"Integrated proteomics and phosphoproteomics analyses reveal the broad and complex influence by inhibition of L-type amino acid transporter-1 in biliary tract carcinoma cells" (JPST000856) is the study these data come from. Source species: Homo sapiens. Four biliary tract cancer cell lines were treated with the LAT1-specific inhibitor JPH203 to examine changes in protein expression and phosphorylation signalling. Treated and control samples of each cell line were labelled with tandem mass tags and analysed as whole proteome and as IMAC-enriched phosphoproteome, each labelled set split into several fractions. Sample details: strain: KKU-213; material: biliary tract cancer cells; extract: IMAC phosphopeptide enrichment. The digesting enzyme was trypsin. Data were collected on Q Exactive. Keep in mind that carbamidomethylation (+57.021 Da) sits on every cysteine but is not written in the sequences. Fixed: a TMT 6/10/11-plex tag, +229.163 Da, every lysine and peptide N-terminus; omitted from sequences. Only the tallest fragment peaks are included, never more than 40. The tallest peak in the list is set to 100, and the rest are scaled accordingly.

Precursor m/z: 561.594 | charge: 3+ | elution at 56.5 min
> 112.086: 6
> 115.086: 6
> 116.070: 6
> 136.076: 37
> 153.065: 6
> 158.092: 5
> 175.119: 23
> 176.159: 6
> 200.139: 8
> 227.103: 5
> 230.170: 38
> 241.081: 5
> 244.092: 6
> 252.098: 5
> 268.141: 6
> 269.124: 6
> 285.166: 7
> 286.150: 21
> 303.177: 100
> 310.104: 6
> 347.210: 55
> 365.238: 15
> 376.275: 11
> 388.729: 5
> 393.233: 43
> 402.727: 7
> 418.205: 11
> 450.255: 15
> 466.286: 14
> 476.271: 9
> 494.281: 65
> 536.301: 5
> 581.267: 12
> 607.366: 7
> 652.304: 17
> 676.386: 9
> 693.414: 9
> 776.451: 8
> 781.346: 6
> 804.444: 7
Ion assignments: 175.119: y1 +R | 303.177: y2 +Q | 418.205: y3 +D | 581.267: y4 +Y | 652.304: y5 +A | 781.346: y6 +E | 393.233: b1 +Y | 494.281: b2 +T | 607.366: b3 +I | 158.092: y1-NH3 | 285.166: y2-H2O | 286.150: y2-NH3 | 476.271: b2-H2O | 676.386: b4-H3PO4 | 804.444: b5-H3PO4 | 365.238: a1 | 466.286: a2 | 244.092: DQ internal | 112.086: Imm-R-NH3 | 136.076: Imm-Y | 230.170: tag ion
Top candidate: YTIS(+79.97)QEAYDQR
Confidence: almost certain, 99%
Modifications: phosphorylation on S4 | Theoretical neutral mass: 1681.7552 Da | Cleavages seen: 9 of 10 | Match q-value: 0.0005 | Protein's organism: Homo sapiens | Neutral mass: 1681.760 Da